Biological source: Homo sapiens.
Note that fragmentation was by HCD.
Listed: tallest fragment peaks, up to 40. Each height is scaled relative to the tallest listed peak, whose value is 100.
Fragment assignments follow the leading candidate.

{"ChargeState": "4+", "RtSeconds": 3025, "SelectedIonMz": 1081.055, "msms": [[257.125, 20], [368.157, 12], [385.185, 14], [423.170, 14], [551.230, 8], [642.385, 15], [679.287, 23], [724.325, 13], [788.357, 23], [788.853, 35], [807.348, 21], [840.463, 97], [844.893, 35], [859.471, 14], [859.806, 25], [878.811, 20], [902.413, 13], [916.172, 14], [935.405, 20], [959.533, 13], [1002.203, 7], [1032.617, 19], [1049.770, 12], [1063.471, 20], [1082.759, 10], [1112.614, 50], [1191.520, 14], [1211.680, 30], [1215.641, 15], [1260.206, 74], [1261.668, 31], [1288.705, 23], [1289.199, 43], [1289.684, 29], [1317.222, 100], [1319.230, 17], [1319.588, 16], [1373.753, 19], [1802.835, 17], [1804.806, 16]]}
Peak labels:
- 642.385: y6+
- 1032.617: y10+
- 1112.614: y21++
- 1211.680: y23++
- 1260.206: y24++
- 840.463: y24+++
- 1288.705: y25++
- 859.471: y25+++
- 1317.222: y26++
- 1373.753: y27++
- 916.172: y27+++
- 423.170: b3+
- 551.230: b4+
- 679.287: b5+
- 807.348: b6+
- 935.405: b7+
- 1063.471: b8+
- 1191.520: b9+
- 1319.588: b10+
- 1802.835: b15+
- 257.125: int QQ
- 385.185: int QQQ
- 859.806: y25+++ isotope
- 1289.199: y25++ isotope
Ranked matches:
1. YMQQQQQQQQQQLGGPPTPAINTPVHFQSPPPVPGEVLK [90%]
Chemical formula: C192H298N54O58S; Bonds covered: 16 of 38; Source protein: Transcription factor EB (TFEB, P19484); Residues whose order the peaks leave open: Y1-Q3, P17-T18, P19-S29, P30-V33, P34-K39